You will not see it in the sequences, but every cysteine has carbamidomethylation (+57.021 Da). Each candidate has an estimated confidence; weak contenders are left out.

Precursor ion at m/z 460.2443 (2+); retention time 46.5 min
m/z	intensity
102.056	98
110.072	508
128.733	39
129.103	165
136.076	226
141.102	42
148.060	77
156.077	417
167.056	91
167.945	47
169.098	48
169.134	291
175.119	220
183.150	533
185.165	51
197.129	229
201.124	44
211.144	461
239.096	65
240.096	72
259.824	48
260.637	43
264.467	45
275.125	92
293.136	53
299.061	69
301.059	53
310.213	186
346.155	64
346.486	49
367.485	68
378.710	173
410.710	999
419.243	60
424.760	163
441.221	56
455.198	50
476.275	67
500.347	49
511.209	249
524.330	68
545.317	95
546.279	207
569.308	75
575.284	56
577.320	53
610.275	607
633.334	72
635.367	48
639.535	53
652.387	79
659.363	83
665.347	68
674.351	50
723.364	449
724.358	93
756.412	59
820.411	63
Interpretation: VPLVAM[Oxidation]HH 0.99
Modified residues: oxidation on M6
Formula: C41H66N12O10S
Mass error: -0.6 ppm
Backbone bonds with an ion: 6 of 7
Protein's organism: Homo sapiens
Order not fixed by the main ion series: A5-M6
Assigned peaks:
102.056	98	unknown
110.072	508	H immonium
128.733	39	unknown
129.103	165	unknown
136.076	226	unknown
141.102	42	unknown
148.060	77	unknown
156.077	417	y1
167.056	91	unknown
167.945	47	unknown
169.098	48	unknown
169.134	291	a2
175.119	220	unknown
183.150	533	internal-PL-28
185.165	51	unknown
197.129	229	b2
201.124	44	unknown
211.144	461	internal-PL
239.096	65	unknown
240.096	72	unknown
259.824	48	unknown
260.637	43	unknown
264.467	45	unknown
275.125	92	y2-18
293.136	53	y2
299.061	69	unknown
301.059	53	unknown
310.213	186	b3
346.155	64	unknown
346.486	49	unknown
367.485	68	unknown
378.710	173	y7-64^2+
410.710	999	y7^2+
419.243	60	unknown
424.760	163	unknown
441.221	56	unknown
455.198	50	unknown
476.275	67	unknown
500.347	49	unknown
511.209	249	y4
524.330	68	unknown
545.317	95	unknown
546.279	207	y5-64
569.308	75	unknown
575.284	56	unknown
577.320	53	unknown
610.275	607	y5
633.334	72	unknown
635.367	48	unknown
639.535	53	unknown
652.387	79	unknown
659.363	83	y6-64
665.347	68	internal-PLVAM[Oxidation]H
674.351	50	unknown
723.364	449	y6
724.358	93	unknown
756.412	59	y7-64
820.411	63	y7

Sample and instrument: Source organism: Homo sapiens. Precursors were fragmented using HCD.